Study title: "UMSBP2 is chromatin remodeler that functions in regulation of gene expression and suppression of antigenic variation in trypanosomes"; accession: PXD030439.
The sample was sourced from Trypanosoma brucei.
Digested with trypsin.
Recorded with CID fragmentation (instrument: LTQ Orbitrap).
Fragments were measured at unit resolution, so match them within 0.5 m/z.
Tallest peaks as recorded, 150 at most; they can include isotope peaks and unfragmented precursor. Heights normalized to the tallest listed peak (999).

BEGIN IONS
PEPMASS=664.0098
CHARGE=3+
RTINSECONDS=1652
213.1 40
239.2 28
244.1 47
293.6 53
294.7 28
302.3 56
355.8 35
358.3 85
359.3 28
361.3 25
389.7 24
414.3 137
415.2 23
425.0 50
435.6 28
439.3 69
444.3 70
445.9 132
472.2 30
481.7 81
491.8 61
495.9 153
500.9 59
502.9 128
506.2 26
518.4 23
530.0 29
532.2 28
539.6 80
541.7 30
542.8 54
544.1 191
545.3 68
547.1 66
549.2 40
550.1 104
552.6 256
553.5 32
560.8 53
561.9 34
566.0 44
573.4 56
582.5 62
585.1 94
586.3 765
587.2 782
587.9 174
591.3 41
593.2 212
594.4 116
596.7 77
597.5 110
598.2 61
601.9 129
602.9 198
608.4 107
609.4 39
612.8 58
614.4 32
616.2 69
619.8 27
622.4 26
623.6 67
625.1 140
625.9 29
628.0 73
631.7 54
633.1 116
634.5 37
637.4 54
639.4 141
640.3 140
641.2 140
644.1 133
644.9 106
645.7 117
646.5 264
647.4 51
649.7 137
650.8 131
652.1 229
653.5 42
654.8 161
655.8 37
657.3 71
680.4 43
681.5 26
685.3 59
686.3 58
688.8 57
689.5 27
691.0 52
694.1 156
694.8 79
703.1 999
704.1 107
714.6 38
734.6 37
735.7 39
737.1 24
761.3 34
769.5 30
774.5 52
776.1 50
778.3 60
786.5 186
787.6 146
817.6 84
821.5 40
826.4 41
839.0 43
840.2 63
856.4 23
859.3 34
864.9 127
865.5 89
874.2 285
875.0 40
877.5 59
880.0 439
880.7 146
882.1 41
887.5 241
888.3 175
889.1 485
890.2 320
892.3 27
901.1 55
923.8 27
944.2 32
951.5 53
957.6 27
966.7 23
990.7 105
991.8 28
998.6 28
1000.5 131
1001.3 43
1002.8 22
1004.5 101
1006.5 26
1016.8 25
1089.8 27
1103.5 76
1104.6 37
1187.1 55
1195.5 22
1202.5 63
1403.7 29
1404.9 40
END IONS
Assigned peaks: 244.1 is y2 +PK, 358.3 is y3 +N, 586.3 is y5 +PM, 786.5 is y7 +EA, 887.5 is y8 +T, 1000.5 is y9 +L, 889.1 is y16++, 593.2 is y16+++, 778.3 is b7, 877.5 is b8 +V, 990.7 is b9 +L, 495.9 is b9++, 552.6 is b10++ +L, 602.9 is b11++ +T, 703.1 is b13++ +EA, 874.2 is b16++ +PMN, 639.4 is y6-H2O, 880.0 is y16-H2O++, 587.2 is y16-H2O+++, 694.1 is b13-H2O++, 359.3 is y3 isotope, 888.3 is y8 isotope, 991.8 is b9 isotope, 1001.3 is y9 isotope
Interpretation: VNPESHNVLLTEAPMNPK (0.99)
Modifications: none
Calculated mass: 1988.9990 Da
Mass error: +4.3 ppm
Share of listed intensity explained: 42%
Backbone bonds with an ion: 9 of 17
Measured neutral mass: 1989.008 Da
Residues whose order the peaks leave open: V1-N2, P3-N7, E12-A13, P14-M15, P17-K18